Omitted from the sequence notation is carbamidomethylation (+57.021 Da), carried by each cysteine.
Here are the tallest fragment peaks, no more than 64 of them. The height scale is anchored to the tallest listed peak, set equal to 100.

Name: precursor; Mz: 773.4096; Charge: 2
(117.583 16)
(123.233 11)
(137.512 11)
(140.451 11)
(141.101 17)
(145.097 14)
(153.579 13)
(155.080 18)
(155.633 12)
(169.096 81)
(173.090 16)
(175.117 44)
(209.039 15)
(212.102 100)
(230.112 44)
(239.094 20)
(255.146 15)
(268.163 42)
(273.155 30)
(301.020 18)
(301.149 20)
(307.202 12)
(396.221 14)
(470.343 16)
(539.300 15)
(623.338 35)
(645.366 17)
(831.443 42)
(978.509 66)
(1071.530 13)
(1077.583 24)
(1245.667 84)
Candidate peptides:
1) ATGAPAVFWLNKDR (0.99)
Modified residues: none; Molecular formula: C71H108N20O19; Monoisotopic mass: 1544.8100 Da; Precursor error: -3.4 ppm; Bonds covered: 8 of 13; From protein: Isocitrate dehydrogenase [NADP] (idh, A0A0K2G8E9); Protein's organism: Nitrospira moscoviensis; Neutral mass: 1544.805 Da; Residues whose order the peaks leave open: A1-T2, P5-A6, L10-D13
Explained peaks:
(117.583 16) <unassigned>
(123.233 11) <unassigned>
(137.512 11) <unassigned>
(140.451 11) <unassigned>
(141.101 17) <AP-CO internal>
(145.097 14) <a2>
(153.579 13) <unassigned>
(155.080 18) <b2-H2O>
(155.633 12) <unassigned>
(169.096 81) <AP internal>
(173.090 16) <b2>
(175.117 44) <y1>
(209.039 15) <unassigned>
(212.102 100) <b3-H2O>
(230.112 44) <b3>
(239.094 20) <unassigned>
(255.146 15) <unassigned>
(268.163 42) <PAV internal>
(273.155 30) <a4>
(301.020 18) <unassigned>
(301.149 20) <b4>
(307.202 12) <unassigned>
(396.221 14) <unassigned>
(470.343 16) <unassigned>
(539.300 15) <unassigned>
(623.338 35) <y10(2+)>
(645.366 17) <y5>
(831.443 42) <y6>
(978.509 66) <y7>
(1071.530 13) <unassigned>
(1077.583 24) <y8>
(1245.667 84) <y10>

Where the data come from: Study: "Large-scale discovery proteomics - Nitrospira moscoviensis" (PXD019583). Sample source (organism): Nitrospira moscoviensis. Sample conditions: run type: fraction series; strain: M-1; genome: NZ_CP011801.1; material: cells; medium: NOB mineral salts medium with nitrite; setting: membrane bioreactor, steady state; extract: soluble protein fraction, high pH reversed-phase fractionated; fraction: high pH fraction 7. Digestion: trypsin. The mass spectrometer was Q Exactive.